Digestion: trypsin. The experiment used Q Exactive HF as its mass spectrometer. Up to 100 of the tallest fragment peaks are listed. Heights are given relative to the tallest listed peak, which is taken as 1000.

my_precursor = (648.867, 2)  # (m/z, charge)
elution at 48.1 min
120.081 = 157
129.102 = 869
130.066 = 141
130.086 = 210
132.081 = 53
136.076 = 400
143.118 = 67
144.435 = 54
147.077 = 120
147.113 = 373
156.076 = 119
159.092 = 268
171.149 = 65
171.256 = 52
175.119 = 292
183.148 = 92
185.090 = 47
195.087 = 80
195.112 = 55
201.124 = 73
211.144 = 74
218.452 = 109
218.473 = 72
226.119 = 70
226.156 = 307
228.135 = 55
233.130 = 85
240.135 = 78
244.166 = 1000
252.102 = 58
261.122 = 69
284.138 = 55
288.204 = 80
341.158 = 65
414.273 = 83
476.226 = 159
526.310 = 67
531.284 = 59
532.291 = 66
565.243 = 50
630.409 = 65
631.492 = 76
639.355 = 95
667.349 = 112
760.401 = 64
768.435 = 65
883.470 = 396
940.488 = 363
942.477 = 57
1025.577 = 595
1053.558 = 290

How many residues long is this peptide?
12 amino acid residues.

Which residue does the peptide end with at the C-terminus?
Lysine, i.e. K.

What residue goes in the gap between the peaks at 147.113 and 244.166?
The difference is 97.053, which corresponds to proline (P), residue mass 97.053.

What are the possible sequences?
LNAARLEDGLPK (prob. 0.99)

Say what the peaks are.
m/z 129.102: y1-H2O+
m/z 130.086: y1-NH3+
m/z 147.113: y1+
m/z 226.156: y2-H2O+
m/z 228.135: b2+
m/z 244.166: y2+
m/z 414.273: y4+
m/z 526.310: b5+
m/z 768.435: b7+
m/z 883.470: b8+
m/z 940.488: b9+
m/z 1025.577: a10+
m/z 1053.558: b10+